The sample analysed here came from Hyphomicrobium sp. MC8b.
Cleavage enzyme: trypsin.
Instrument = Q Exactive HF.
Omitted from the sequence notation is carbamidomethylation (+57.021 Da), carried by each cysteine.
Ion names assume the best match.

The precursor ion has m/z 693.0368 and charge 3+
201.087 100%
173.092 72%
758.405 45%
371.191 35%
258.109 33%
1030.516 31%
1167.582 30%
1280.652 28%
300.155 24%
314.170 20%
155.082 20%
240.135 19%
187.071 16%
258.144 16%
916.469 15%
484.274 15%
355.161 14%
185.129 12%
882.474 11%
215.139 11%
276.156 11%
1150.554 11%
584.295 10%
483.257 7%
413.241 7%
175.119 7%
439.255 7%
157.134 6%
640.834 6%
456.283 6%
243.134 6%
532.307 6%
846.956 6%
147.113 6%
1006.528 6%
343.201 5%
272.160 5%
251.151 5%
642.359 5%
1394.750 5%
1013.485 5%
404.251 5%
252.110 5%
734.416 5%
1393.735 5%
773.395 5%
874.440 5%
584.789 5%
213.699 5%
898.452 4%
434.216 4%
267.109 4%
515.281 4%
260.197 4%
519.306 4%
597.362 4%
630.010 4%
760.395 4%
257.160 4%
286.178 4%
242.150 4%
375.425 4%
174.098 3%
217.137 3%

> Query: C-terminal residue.
Lysine (K).

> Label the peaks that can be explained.
| m/z | ion |
|---|---|
| 147.113 | y_1 +K |
| 276.156 | y_2 +E |
| 404.251 | y_3 +K |
| 532.307 | y_4 +Q |
| 758.405 | y_6 +PE |
| 916.469 | y_8 +GT |
| 1030.516 | y_9 +N |
| 1167.582 | y_10 +H |
| 584.295 | y_10++ |
| 1280.652 | y_11 +L |
| 640.834 | y_11++ |
| 1393.735 | y_12 +I |
| 846.956 | y_15++ +GEL |
| 882.474 | y_16++ +A |
| 201.087 | b_2 +AE |
| 314.170 | b_3 +I |
| 773.395 | b_15++ |
| 258.144 | y_2-H2O |
| 515.281 | y_4-NH3 |
| 371.191 | y_6-NH3++ |
| 898.452 | y_8-H2O |
| 1013.485 | y_9-NH3 |
| 1150.554 | y_10-NH3 |
| 173.092 | a_2 |
| 286.178 | a_3 |
| 157.134 | int. IA-CO |
| 185.129 | int. IA |
| 187.071 | int. GE |
| 215.139 | int. EI-CO |
| 242.150 | int. IAG |
| 243.134 | int. EI |
| 251.151 | int. LH |
| 252.110 | int. HN |
| 257.160 | int. QK |
| 258.109 | int. EQ |
| 300.155 | int. GEL |
| 355.161 | int. PEQ |
| 413.241 | int. GELI |
| 483.257 | int. PEQK |
| 174.098 | a_2 isotope |
| 1394.750 | y_12 isotope |

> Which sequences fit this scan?
  AEIAGELILHNGTPEQKEK (prob. 0.99)

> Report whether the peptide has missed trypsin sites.
Yes, 1: after K17.

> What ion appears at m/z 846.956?
The peak at m/z 846.956 is assigned to y_15++, which represents the last 15 residues (GELILHNGTPEQKEK), charge 2+.

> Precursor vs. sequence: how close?
We calculate m/z 693.0357, so the error is +1.7 ppm.

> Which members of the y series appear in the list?
y1, y2, y3, y4, y6, y8, y9, y10, y11, y12, y15 and y16.